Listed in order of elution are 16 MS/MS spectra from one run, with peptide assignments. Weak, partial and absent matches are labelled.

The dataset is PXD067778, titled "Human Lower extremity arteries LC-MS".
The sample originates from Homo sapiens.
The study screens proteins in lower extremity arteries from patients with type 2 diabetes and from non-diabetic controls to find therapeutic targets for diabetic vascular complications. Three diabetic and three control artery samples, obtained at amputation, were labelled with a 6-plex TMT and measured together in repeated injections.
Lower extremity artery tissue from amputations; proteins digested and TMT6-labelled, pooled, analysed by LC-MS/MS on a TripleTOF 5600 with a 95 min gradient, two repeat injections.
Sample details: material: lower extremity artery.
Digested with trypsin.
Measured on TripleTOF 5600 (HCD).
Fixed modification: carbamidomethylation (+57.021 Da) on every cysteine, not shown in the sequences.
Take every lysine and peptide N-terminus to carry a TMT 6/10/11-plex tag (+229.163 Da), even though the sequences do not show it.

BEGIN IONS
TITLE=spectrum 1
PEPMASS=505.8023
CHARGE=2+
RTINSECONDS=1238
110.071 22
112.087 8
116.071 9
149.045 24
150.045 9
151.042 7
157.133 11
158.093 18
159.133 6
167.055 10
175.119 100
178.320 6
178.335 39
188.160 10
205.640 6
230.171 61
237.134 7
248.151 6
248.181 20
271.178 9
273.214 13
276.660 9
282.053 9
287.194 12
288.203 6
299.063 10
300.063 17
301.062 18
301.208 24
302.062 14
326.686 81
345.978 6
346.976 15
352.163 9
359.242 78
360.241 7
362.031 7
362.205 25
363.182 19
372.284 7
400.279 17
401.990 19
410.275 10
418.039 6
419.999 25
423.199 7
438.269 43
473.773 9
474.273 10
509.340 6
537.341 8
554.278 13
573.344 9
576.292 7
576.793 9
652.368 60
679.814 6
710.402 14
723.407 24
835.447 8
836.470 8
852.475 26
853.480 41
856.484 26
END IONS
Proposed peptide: AHVDALR (very high)
Explained peaks: y1 = 175.12, y2 = 288.20, y3 = 359.24, y4 = 474.27, y5 = 573.34, y6 = 710.40, b1 = 301.21, b2 = 438.27, b3 = 537.34, b4 = 652.37, b4²⁺ = 326.69, b5 = 723.41, b5²⁺ = 362.21, b6 = 836.47, y1-NH3 = 158.09, y2-NH3 = 271.18, a1 = 273.21, a2 = 410.28, a3 = 509.34, internal-HV = 237.13, internal-HVD = 352.16, internal-HVDA = 423.20, imm(H) = 110.07, imm(R-NH3) = 112.09, tag ion = 230.17

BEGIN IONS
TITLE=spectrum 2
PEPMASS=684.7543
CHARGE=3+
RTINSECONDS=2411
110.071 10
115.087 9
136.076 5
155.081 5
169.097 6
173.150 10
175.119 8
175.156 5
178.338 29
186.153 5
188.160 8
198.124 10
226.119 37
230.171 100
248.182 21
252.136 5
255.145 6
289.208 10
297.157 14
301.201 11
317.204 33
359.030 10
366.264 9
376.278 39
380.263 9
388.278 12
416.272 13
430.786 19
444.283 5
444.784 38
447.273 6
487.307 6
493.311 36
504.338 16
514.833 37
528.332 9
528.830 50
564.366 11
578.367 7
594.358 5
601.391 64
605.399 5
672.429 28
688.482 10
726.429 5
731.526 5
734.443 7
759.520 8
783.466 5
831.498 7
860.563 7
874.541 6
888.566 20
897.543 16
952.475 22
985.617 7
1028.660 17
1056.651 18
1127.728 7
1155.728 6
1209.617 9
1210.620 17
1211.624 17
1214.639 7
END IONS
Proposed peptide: TKAEPAVPQAPQK (very high)
Explained peaks: y1 = 376.28, y2 = 504.34, y3 = 601.39, y3²⁺ = 301.20, y4 = 672.43, y6 = 897.54, b2 = 688.48, b3 = 759.52, b3²⁺ = 380.26, b4 = 888.57, b4²⁺ = 444.78, b5 = 985.62, b5²⁺ = 493.31, b6 = 1056.65, b6²⁺ = 528.83, b7 = 1155.73, b7²⁺ = 578.37, y2-NH3 = 487.31, y5-NH3 = 783.47, a3 = 731.53, a4 = 860.56, a6 = 1028.66, a7 = 1127.73, internal-PA = 169.10, internal-PQ-CO = 198.12, internal-PQ = 226.12, internal-PQA = 297.16, tag ion = 230.17

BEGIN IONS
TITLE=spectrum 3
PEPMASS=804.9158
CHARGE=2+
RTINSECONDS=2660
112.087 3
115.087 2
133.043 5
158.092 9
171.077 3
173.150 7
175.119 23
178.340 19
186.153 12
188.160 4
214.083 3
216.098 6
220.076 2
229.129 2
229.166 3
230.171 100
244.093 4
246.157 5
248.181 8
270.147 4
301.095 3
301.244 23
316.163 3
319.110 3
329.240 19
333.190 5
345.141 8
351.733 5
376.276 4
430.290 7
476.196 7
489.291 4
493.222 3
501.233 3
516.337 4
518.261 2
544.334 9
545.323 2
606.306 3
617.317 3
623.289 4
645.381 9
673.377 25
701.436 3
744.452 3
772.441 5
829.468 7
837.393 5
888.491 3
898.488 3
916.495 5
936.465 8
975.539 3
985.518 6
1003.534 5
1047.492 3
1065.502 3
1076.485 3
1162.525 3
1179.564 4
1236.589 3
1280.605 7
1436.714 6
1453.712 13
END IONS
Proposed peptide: VTNEVGSSICSAR (very high)
Explained peaks: y1 = 175.12, y2 = 246.16, y3 = 333.19, y4 = 493.22, y5 = 606.31, y8 = 837.39, y9 = 936.47, y10 = 1065.50, y11 = 1179.56, y12 = 1280.61, b1 = 329.24, b2 = 430.29, b3 = 544.33, b4 = 673.38, b5 = 772.44, b6 = 829.47, b7 = 916.50, b8 = 1003.53, y1-NH3 = 158.09, y2-NH3 = 229.13, y3-NH3 = 316.16, y4-NH3 = 476.20, y10-H2O = 1047.49, y11-NH3 = 1162.53, b7-H2O = 898.49, b8-H2O = 985.52, a1 = 301.24, a3 = 516.34, a4 = 645.38, a5 = 744.45, a8 = 975.54, internal-TN = 216.10, internal-NE = 244.09, internal-CSA = 319.11, internal-TNE = 345.14, imm(R-NH3) = 112.09, imm(C(cam)) = 133.04, tag ion = 230.17

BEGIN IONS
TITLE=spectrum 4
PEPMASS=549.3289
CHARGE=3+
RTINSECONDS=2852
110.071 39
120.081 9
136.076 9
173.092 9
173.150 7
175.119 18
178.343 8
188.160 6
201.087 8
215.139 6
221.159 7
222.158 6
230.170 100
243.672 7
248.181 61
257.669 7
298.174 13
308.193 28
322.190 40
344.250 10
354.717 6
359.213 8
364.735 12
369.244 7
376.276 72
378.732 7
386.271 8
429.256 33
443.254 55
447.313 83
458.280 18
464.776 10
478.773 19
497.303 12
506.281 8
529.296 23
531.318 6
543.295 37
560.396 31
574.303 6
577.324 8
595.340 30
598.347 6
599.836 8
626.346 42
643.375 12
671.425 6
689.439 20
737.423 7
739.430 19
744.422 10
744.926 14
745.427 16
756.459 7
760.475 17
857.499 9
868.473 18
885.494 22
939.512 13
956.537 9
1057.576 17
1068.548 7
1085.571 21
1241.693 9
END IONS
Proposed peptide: RQELEAELAK as its M+1 isotope (high)
Explained peaks: y1 = 376.28, y2 = 447.31, y3 = 560.40, y4 = 689.44, y5 = 760.48, b1 = 386.27, b2²⁺ = 257.67, b3 = 643.38, b3²⁺ = 322.19, b4 = 756.46, b4²⁺ = 378.73, b5 = 885.49, b5²⁺ = 443.25, b6 = 956.54, b6²⁺ = 478.77, b7 = 1085.57, b7²⁺ = 543.30, b8²⁺ = 599.84, y4-H2O = 671.43, y9-H2O = 1241.69, b2-NH3 = 497.30, b3-NH3 = 626.35, b4-NH3 = 739.43, b5-NH3 = 868.47, b6-NH3 = 939.51, b7-NH3 = 1068.55, a5 = 857.50, internal-EA-CO = 173.09, internal-EA = 201.09, tag ion = 230.17

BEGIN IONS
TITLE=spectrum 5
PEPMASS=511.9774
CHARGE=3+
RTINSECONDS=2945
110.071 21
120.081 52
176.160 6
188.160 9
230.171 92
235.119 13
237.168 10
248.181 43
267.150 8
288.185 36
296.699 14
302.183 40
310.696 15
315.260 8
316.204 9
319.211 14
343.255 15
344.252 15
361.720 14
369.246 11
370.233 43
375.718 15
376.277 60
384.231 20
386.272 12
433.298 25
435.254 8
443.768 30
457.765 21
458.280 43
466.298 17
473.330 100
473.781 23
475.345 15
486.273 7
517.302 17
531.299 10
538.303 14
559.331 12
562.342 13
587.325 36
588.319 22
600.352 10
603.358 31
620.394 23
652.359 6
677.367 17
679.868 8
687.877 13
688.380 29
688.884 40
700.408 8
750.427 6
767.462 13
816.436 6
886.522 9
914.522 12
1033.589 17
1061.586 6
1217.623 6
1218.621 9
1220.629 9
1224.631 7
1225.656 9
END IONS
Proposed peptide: RPHFFFPK (very high)
Explained peaks: y1 = 376.28, y2 = 473.33, y2²⁺ = 237.17, b1 = 386.27, b3²⁺ = 310.70, b4²⁺ = 384.23, b5 = 914.52, b5²⁺ = 457.77, b6 = 1061.59, b6²⁺ = 531.30, b2-NH3 = 466.30, b3-NH3 = 603.36, b3-NH3²⁺ = 302.18, b4-NH3 = 750.43, b4-NH3²⁺ = 375.72, a5 = 886.52, precursor²⁺ = 767.46, imm(H) = 110.07, imm(F) = 120.08, tag ion = 230.17
Another precursor seems to contribute: LDELRDEGK/3 at m/z 511.63, with y2 = 433.30, b2 = 458.28, y3 = 562.34, b3 = 587.33, y4 = 677.37, b4 = 700.41

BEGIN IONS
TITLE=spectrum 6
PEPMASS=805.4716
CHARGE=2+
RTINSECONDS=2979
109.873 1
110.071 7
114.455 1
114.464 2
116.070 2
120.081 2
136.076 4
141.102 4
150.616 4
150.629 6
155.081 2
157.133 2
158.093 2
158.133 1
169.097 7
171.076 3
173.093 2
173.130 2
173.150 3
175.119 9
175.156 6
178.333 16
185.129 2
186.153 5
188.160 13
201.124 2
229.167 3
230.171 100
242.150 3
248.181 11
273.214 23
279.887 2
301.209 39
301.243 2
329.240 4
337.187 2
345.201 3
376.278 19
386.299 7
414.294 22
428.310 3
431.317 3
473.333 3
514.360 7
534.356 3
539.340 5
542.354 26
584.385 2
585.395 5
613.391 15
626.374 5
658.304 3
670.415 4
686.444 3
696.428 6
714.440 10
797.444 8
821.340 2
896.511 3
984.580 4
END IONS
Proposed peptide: ALQATVGNSYK (very high)
Explained peaks: y1 = 376.28, y2 = 539.34, y3 = 626.37, y5 = 797.44, y6 = 896.51, b1 = 301.21, b2 = 414.29, b3 = 542.35, b4 = 613.39, b5 = 714.44, b8 = 984.58, b5-H2O = 696.43, a1 = 273.21, a2 = 386.30, a3 = 514.36, a4 = 585.40, a5 = 686.44, internal-AT = 173.09, internal-TV-CO = 173.13, internal-TV = 201.12, internal-LQ = 242.15, imm(Y) = 136.08, tag ion = 230.17

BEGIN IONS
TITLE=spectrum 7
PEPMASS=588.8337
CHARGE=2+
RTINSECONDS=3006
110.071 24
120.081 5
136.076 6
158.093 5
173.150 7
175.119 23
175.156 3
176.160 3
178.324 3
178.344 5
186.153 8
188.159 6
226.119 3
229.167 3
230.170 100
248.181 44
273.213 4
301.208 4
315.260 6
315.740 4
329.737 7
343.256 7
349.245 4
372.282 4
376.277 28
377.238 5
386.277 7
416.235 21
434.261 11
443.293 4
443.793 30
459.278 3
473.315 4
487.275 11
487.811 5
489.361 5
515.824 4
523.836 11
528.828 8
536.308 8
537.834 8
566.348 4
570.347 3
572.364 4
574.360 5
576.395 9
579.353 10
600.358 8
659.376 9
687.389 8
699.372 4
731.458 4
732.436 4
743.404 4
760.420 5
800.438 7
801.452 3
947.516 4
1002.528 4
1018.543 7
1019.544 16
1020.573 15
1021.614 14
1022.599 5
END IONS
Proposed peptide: FGPQTLER (high)
Explained peaks: y1 = 175.12, y6 = 743.40, y7 = 800.44, b1 = 377.24, b2 = 434.26, b4 = 659.38, b5 = 760.42, y1-NH3 = 158.09, a1 = 349.25, imm(F) = 120.08, tag ion = 230.17

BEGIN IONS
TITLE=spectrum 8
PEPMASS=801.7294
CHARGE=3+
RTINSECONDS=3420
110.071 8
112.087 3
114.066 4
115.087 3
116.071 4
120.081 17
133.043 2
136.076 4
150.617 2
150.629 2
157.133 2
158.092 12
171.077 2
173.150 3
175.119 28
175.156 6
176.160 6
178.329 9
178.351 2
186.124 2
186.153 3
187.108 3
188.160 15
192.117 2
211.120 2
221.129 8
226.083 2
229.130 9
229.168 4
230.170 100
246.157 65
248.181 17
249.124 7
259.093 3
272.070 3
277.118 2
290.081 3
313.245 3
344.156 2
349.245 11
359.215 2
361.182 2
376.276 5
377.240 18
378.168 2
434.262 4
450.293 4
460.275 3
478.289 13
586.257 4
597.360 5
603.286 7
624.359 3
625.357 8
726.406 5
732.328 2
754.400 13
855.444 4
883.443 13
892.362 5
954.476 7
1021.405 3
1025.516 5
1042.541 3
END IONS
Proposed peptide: FTFEEAAKECENQDAR (very high)
Explained peaks: y1 = 175.12, y2 = 246.16, y3 = 361.18, y5 = 603.29, y6 = 732.33, y7 = 892.36, y8 = 1021.41, b1 = 377.24, b2 = 478.29, b3 = 625.36, b4 = 754.40, b5 = 883.44, b6 = 954.48, b7 = 1025.52, y1-NH3 = 158.09, y2-NH3 = 229.13, y3-NH3 = 344.16, y5-NH3 = 586.26, b2-H2O = 460.28, a1 = 349.25, a2 = 450.29, a3 = 597.36, a4 = 726.41, a5 = 855.44, internal-TF-CO = 221.13, internal-TF = 249.12, internal-EE = 259.09, internal-EC-H2O = 272.07, internal-FE = 277.12, internal-EC = 290.08, internal-TFE = 378.17, imm(R-NH3) = 112.09, imm(F) = 120.08, imm(C(cam)) = 133.04, tag ion = 230.17

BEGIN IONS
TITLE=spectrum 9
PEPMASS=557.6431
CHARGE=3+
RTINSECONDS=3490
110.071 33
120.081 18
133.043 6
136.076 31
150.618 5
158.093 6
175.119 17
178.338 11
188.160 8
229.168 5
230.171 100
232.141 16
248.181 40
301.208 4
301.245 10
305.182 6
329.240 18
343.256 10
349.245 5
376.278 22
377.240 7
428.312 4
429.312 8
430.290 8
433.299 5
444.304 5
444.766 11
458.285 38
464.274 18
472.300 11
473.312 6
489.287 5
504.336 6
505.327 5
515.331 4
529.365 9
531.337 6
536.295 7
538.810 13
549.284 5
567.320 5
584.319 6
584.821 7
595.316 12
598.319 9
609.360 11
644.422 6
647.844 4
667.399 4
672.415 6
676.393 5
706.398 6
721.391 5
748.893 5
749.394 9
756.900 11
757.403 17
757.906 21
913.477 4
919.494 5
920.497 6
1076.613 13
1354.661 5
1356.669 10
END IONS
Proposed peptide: FSMPGFKGEGR (very high)
Explained peaks: y1 = 175.12, y2 = 232.14, y8 = 1076.61, y8²⁺ = 538.81, y10²⁺ = 647.84, b1 = 377.24, b2 = 464.27, b3 = 595.32, b5 = 749.39, b10²⁺ = 748.89, y1-NH3 = 158.09, a1 = 349.25, a3 = 567.32, a5 = 721.39, imm(F) = 120.08, tag ion = 230.17

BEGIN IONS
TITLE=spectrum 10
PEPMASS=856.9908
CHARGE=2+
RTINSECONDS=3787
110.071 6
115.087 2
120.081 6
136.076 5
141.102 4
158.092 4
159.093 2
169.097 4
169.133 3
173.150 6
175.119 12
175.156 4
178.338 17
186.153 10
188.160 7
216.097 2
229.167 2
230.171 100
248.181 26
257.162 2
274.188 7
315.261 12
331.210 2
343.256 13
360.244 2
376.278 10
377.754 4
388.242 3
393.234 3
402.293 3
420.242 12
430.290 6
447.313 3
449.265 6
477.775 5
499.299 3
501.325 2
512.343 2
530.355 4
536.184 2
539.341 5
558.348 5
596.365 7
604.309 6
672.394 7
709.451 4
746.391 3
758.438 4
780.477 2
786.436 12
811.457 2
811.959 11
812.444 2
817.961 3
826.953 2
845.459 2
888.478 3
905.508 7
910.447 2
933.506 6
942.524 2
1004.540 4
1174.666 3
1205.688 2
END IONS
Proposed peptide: LSQNNFALGYK (very high)
Explained peaks: y1 = 376.28, y2 = 539.34, y3 = 596.37, y4 = 709.45, b1 = 343.26, b2 = 430.29, b3 = 558.35, b4 = 672.39, b5 = 786.44, b6 = 933.51, b7 = 1004.54, a1 = 315.26, a2 = 402.29, a3 = 530.36, a5 = 758.44, a6 = 905.51, imm(F) = 120.08, imm(Y) = 136.08, tag ion = 230.17

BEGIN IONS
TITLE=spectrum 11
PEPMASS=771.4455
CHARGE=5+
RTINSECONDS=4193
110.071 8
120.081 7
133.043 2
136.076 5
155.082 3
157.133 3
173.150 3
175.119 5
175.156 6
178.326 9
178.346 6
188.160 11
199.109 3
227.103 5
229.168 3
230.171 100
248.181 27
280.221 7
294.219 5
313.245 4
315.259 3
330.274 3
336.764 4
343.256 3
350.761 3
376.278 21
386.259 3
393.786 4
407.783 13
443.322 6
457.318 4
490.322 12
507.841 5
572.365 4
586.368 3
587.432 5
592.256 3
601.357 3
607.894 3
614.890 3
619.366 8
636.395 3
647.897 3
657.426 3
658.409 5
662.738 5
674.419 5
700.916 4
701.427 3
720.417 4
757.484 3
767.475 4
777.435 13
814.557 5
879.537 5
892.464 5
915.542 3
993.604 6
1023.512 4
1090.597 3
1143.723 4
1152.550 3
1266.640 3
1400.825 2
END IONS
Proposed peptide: ISQKDIEQSIKSETSGSFEDALLAIVK (low)
Explained peaks: y1 = 376.28, y6²⁺ = 443.32, y10²⁺ = 674.42, b1 = 343.26, b6 = 1143.72, b6²⁺ = 572.37, b8 = 1400.83, b8²⁺ = 700.92, a1 = 315.26, imm(F) = 120.08, tag ion = 230.17

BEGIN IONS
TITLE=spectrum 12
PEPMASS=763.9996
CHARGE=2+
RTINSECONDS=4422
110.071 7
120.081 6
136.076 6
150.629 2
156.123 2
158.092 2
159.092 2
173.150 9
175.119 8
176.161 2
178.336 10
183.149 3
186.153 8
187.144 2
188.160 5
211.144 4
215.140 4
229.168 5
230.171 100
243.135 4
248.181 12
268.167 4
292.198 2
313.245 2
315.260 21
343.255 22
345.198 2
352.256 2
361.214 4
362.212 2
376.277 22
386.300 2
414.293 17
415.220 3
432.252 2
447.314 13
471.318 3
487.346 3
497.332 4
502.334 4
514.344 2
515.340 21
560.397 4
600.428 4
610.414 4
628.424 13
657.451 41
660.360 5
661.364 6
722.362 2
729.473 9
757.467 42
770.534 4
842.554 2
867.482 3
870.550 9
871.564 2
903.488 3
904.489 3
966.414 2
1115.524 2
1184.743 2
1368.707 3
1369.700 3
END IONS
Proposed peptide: IATLEIPLAK (very high)
Explained peaks: y1 = 376.28, y2 = 447.31, y3 = 560.40, y4 = 657.45, y5 = 770.53, y9 = 1184.74, b1 = 343.26, b2 = 414.29, b3 = 515.34, b4 = 628.42, b5 = 757.47, b6 = 870.55, b3-H2O = 497.33, b4-H2O = 610.41, a1 = 315.26, a2 = 386.30, a3 = 487.35, a4 = 600.43, a5 = 729.47, a6 = 842.55, internal-IP-CO = 183.15, internal-TL-CO = 187.14, internal-IP = 211.14, internal-TL = 215.14, internal-LE = 243.14, internal-ATLE = 415.22, tag ion = 230.17

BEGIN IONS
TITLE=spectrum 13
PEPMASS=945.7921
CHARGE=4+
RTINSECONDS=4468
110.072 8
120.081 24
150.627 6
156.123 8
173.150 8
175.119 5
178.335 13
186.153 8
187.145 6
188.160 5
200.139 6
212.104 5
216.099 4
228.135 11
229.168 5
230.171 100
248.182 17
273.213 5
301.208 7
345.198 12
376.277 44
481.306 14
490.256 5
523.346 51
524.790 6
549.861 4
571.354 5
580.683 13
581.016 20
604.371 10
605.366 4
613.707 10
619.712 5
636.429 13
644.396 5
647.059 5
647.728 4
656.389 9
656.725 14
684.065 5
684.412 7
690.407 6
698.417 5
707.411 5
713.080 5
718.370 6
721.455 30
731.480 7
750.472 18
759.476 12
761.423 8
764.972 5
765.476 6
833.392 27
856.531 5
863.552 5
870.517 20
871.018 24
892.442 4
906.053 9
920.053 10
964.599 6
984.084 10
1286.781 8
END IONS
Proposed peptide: DGKPLKDSPNVQTSFLDNTATLNIFK (very high)
Explained peaks: y1 = 376.28, y2 = 523.35, y3 = 636.43, y4 = 750.47, y5 = 863.55, y6 = 964.60, b1 = 345.20, b3 = 759.48, b4 = 856.53, b7²⁺ = 721.46, b7³⁺ = 481.31, b8²⁺ = 764.97, b10²⁺ = 870.52, b10³⁺ = 580.68, b11²⁺ = 920.05, b11³⁺ = 613.71, b12²⁺ = 984.08, b12³⁺ = 656.39, a3 = 731.48, internal-VQ-CO = 200.14, internal-PN = 212.10, internal-NT = 216.10, internal-VQ = 228.14, imm(F) = 120.08, tag ion = 230.17, b10³⁺ isotope = 581.02, b12³⁺ isotope = 656.73, b8²⁺ isotope = 765.48, b10²⁺ isotope = 871.02

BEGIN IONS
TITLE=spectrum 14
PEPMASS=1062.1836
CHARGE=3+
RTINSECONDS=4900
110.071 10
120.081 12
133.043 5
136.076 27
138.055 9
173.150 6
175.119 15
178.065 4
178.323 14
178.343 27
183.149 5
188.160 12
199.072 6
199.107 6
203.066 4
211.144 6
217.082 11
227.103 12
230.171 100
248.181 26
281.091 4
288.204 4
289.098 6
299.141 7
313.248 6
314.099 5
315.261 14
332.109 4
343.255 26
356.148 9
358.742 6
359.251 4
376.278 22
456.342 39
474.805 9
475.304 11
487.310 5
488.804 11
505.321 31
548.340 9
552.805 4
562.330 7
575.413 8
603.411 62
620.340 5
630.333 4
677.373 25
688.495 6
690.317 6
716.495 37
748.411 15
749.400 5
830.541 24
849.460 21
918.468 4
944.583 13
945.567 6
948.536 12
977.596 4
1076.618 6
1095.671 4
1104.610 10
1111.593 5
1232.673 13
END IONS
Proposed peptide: ILFINNCQMTDDSEYYVTAGDEK (very high)
Explained peaks: y1 = 376.28, y2 = 505.32, y4 = 677.37, y5 = 748.41, y6 = 849.46, y7 = 948.54, y8 = 1111.59, b1 = 343.26, b2 = 456.34, b3 = 603.41, b4 = 716.50, b5 = 830.54, b6 = 944.58, b7 = 1104.61, b8 = 1232.67, y1-NH3 = 359.25, y2-H2O = 487.31, a1 = 315.26, a3 = 575.41, a7 = 1076.62, internal-TD-H2O = 199.07, internal-DS = 203.07, internal-TD = 217.08, internal-CQ = 289.10, internal-TDD-H2O = 314.10, internal-TDD = 332.11, imm(F) = 120.08, imm(C(cam)) = 133.04, imm(Y) = 136.08, tag ion = 230.17

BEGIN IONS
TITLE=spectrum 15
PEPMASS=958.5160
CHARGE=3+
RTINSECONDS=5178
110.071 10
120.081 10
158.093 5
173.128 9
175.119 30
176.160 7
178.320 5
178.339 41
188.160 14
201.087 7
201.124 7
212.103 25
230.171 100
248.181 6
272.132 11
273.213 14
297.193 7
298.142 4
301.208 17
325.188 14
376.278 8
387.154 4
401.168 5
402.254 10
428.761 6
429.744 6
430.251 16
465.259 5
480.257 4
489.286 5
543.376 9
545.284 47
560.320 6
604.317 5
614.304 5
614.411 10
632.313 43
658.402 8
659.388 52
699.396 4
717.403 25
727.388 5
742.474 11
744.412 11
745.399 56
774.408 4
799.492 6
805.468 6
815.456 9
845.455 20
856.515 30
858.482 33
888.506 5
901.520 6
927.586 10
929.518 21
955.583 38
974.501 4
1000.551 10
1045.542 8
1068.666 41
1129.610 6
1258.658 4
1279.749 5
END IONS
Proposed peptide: AEDSLLAAEEAAAKAEADVASLNR (very high)
Explained peaks: y1 = 175.12, y3 = 402.25, y4 = 489.29, y5 = 560.32, y6 = 659.39, y7 = 774.41, y8 = 845.46, y9 = 974.50, y10 = 1045.54, b1 = 301.21, b2 = 430.25, b3 = 545.28, b4 = 632.31, b5 = 745.40, b6 = 858.48, b7 = 929.52, b8 = 1000.55, b9 = 1129.61, b10 = 1258.66, y1-NH3 = 158.09, y2-NH3 = 272.13, b4-H2O = 614.30, b5-H2O = 727.39, a1 = 273.21, a4 = 604.32, a5 = 717.40, internal-SL-CO = 173.13, internal-AE = 201.09, internal-SL = 201.12, internal-AEAD = 387.15, internal-AAEE = 401.17, tag ion = 230.17

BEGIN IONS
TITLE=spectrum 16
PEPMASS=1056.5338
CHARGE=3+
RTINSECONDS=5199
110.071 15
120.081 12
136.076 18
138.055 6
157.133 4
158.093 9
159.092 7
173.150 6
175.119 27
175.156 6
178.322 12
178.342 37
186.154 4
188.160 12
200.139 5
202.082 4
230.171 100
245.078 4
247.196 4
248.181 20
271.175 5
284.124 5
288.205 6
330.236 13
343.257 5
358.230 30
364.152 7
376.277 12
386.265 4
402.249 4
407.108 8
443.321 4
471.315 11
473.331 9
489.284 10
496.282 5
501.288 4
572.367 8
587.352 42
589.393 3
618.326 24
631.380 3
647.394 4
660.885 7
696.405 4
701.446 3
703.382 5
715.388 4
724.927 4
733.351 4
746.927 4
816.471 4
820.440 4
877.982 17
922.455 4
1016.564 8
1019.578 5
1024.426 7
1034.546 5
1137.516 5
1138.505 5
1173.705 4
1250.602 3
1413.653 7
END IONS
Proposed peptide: QITKEDFATFDYILCMDESNLR (very high)
Explained peaks: y1 = 175.12, y2 = 288.21, y3 = 402.25, y4 = 489.28, y5 = 618.33, y6 = 733.35, y8 = 1024.43, y9 = 1137.52, y10 = 1250.60, y11 = 1413.65, b1 = 358.23, b2 = 471.32, b3 = 572.37, b6 = 1173.71, b6²⁺ = 587.35, b7²⁺ = 660.89, b8²⁺ = 696.41, b9²⁺ = 746.93, b11²⁺ = 877.98, y1-NH3 = 158.09, y2-NH3 = 271.18, a1 = 330.24, a2 = 443.32, internal-SN = 202.08, internal-ED = 245.08, internal-TFD = 364.15, internal-CMD = 407.11, internal-ITKE = 701.45, internal-TKED = 703.38, imm(F) = 120.08, imm(Y) = 136.08, tag ion = 230.17